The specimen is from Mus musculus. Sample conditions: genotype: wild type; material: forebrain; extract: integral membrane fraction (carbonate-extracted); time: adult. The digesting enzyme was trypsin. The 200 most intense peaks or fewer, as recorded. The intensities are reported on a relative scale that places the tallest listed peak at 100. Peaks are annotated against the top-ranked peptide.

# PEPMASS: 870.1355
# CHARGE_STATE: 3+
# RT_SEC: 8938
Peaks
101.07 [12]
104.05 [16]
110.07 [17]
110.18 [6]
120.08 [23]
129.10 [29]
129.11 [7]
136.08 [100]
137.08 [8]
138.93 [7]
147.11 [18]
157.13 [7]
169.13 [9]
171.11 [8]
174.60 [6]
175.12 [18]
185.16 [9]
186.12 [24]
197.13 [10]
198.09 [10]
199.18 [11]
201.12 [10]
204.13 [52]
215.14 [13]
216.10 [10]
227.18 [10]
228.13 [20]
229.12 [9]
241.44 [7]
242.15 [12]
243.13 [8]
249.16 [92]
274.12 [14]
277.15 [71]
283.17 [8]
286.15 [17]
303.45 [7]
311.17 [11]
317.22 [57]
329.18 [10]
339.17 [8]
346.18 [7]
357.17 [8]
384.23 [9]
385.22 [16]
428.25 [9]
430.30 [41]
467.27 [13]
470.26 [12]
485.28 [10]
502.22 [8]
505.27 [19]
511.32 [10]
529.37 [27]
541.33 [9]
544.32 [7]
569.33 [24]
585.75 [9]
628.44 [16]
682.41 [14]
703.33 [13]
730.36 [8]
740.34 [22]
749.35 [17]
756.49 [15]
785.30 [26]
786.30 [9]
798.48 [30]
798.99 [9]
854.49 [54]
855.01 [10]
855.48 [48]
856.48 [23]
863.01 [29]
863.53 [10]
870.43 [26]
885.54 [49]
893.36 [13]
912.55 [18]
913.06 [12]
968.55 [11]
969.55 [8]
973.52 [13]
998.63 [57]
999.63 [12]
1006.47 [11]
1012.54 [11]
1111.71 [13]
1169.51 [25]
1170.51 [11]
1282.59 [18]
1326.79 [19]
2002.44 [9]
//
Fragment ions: y1 +K 147.11; y2 +G 204.13; y3 +L 317.22; y4 +I 430.30; y5 +V 529.37; y6 +V 628.44; y7 +Q 756.49; y8 +E 885.54; y9 +L 998.63; y10 +I 1111.71; y12 +NT 1326.79; y15^2 +ERI 863.01; y16^2 +V 912.55; b2 +YL 277.15; b4 +ID 505.27; b6 +C(triox)E 785.30; b9 +VER 1169.51; b10 +I 1282.59; b12^2 +NT 749.35; y1-H2O 129.10; y2-H2O 186.12; y17-NH3^2 968.55; b12-H2O^2 740.34; a2 249.16; int(LG) 171.11; int(TI-H2O) 197.13; int(NT-H2O) 198.09; int(LI-CO) 199.18; int(ID-CO) 201.12; int(TI) 215.14; int(NT) 216.10; int(LI) 227.18; int(IN) 228.13; int(ID) 229.12; int(LE) 243.13; int(ER) 286.15; int(INT-H2O) 311.17; int(INT) 329.18; int(EQV-H2O) 339.17; int(EQV) 357.17; int(VER) 385.22; int(LEQV) 470.26; int(RINT) 485.28; imm. Q 101.07; imm. R 129.11; imm. Y 136.08; imm. Y isotope 137.08; b6 isotope 786.30; y9 isotope 999.63; b9 isotope 1170.51
Putative peptide: YLIDC(triox)EVERINTILEQVVILGK (confidence 85%)
PTMs: trioxidation on C5; Theoretical neutral mass: 2607.3830 Da; Error: +0.7 ppm; Intensity explained: 66%; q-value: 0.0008; Source protein: Glutamate receptor 3 (Gria3, Q9Z2W9); Position in protein: 211-232; Protein's organism: Mus musculus; Residues the ladder does not order: Y1-L2, I3-D4, C5-E6, E8-R9, N11-T12